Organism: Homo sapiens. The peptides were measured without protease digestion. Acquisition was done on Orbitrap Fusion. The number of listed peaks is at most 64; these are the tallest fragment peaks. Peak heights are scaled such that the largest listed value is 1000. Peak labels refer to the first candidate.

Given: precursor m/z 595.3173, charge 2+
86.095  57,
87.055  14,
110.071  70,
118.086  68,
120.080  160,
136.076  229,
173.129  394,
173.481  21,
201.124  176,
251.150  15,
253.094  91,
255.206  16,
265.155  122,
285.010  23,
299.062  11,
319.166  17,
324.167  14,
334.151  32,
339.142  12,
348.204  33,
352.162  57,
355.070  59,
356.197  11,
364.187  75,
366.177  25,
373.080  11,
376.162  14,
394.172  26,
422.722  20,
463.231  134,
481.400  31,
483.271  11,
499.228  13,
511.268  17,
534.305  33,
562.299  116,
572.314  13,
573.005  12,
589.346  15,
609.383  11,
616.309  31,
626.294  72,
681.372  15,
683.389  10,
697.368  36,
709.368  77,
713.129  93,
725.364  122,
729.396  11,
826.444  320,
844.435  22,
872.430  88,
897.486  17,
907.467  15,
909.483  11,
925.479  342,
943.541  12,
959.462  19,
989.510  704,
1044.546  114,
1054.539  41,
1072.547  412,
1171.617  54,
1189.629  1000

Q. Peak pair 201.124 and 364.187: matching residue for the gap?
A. Gap: 163.063 | Match: tyrosine (Y) | Residue mass: 163.063

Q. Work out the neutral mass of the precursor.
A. M = (m/z − 1.00728) × 2 = 1188.620 Da.

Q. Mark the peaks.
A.
118.09,y1
265.16,y2
616.31,y5
729.40,y6
826.44,y7
989.51,y8
201.12,b2
364.19,b3
356.20,b6^2+
925.48,b8
1072.55,b9
907.47,b8-H2O
1054.54,b9-H2O
173.13,a2
897.49,a8
1044.55,a9
1189.63,precursor
251.15,LH internal
253.09,HD internal
348.20,PLH internal
352.16,HDV internal
366.18,LHD internal
463.23,PLHD internal
499.23,HDVF internal
511.27,YPLH internal
562.30,PLHDV internal
709.37,PLHDVF internal
86.10,imm L/I
110.07,imm H
120.08,imm F
136.08,imm Y

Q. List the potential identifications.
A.
- SIYPLHDVFV (0.99)